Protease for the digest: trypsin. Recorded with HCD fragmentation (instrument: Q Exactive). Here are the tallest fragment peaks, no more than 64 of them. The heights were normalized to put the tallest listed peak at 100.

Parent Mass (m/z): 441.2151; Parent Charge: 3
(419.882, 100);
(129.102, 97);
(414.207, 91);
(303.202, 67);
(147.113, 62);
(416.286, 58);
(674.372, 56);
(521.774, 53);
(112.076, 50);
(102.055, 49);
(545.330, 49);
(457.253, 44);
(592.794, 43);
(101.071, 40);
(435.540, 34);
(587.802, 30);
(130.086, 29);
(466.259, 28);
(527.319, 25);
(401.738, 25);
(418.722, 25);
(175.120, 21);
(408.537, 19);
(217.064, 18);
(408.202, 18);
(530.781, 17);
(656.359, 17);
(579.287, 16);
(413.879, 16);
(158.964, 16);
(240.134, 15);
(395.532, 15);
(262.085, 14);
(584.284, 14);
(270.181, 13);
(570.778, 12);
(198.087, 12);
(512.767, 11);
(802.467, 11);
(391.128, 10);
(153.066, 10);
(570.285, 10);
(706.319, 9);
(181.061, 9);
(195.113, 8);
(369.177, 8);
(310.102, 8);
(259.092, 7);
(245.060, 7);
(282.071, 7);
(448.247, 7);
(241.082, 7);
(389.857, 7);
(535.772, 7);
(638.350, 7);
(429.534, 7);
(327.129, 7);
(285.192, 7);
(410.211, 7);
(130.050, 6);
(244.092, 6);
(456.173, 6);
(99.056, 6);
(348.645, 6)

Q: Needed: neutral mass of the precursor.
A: From (m/z − 1.00728) × 3 we get 1320.623 Da.

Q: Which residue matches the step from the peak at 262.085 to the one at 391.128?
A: The interval measures 129.043 and matches glutamate (E), residue mass 129.043.

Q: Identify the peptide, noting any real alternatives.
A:
* M(ox)NEEKEELK(fo)K 0.90

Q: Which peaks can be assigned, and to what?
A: 102.055 is imm E, 129.102 is y1-H2O, 130.086 is y1-NH3, 147.113 is y1, 198.087 is b2-CH4SO, 241.082 is internal EE-H2O, 244.092 is internal NE, 245.060 is b2-NH3, 259.092 is internal EE, 262.085 is b2, 270.181 is internal LK(fo), 285.192 is y2-H2O, 303.202 is y2, 327.129 is b3-CH4SO, 391.128 is b3, 401.738 is y6++, 416.286 is y3, 419.882 is parent-CH4SO+++, 435.540 is parent-NH3+++, 456.173 is b4-CH4SO, 457.253 is y7-H2O++, 466.259 is y7++, 521.774 is y8-H2O++, 527.319 is y4-H2O, 530.781 is y8++, 545.330 is y4, 579.287 is y9-NH3++, 587.802 is y9++, 656.359 is y5-H2O, 674.372 is y5, 802.467 is y6

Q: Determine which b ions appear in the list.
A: b2 and b3.

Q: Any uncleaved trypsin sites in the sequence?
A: n = 1; after K5.